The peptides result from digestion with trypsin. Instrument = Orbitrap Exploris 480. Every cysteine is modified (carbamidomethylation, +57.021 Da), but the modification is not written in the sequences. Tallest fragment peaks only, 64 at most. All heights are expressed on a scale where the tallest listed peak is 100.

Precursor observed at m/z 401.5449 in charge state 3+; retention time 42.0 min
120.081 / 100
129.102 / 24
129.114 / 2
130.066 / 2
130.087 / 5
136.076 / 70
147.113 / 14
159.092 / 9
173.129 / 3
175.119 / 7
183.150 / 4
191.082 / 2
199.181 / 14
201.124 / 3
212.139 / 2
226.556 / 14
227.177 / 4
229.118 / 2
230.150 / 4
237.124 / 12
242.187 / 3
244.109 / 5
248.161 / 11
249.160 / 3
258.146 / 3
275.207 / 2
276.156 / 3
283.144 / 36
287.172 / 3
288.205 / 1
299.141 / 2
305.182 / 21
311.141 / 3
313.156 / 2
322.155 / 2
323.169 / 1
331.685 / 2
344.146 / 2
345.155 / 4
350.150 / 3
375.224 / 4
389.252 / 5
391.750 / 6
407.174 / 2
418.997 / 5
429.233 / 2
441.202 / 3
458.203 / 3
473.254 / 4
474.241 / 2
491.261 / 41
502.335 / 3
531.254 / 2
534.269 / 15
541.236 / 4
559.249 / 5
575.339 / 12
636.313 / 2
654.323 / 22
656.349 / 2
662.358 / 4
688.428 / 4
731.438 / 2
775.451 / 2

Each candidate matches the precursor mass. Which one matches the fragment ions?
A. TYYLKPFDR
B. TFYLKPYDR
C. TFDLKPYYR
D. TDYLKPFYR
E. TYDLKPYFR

Option A.

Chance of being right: 85%
What each peak is: Imm-F (120.081), Imm-R (129.114), Imm-Y (136.076), y1 (175.119), a2 (237.124), y5-NH3++ (323.169), y5++ (331.685), y4 (534.269), y5 (662.358), y6 (775.451)